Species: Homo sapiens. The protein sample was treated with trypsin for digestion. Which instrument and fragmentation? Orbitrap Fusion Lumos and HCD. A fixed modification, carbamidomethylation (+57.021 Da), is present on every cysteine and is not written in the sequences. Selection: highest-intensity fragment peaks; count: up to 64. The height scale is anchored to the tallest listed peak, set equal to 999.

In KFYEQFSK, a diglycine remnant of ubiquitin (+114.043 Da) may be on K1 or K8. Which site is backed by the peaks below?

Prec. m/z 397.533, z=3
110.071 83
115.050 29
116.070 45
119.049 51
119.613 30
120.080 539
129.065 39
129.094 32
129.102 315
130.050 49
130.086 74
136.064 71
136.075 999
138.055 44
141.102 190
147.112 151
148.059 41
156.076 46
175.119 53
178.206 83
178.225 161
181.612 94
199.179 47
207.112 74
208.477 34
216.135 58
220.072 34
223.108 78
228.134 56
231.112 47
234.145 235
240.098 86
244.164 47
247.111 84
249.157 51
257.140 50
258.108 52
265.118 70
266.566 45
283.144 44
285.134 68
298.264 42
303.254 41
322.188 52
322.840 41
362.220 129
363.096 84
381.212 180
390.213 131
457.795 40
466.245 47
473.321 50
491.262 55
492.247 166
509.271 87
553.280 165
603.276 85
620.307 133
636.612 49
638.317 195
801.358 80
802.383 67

Modification site K1, peptide K[GG]FYEQFSK. Localization to K1 is in line with y2 at 234.145, y3 at 381.212 and y5 at 638.317; localization to K8 is not.

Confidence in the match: 99%
Matched peaks:
immonium F 120.080
y1-H2O 129.102
y1-NH3 130.086
immonium Y 136.075
y1 147.112
y2-H2O 216.135
y2 234.145
internal EQ-H2O 240.098
internal EQ 258.108
a2 362.220
y3 381.212
b2 390.213
y4-H2O 491.262
y4-NH3 492.247
y4 509.271
b3 553.280
y5-H2O 620.307
y5 638.317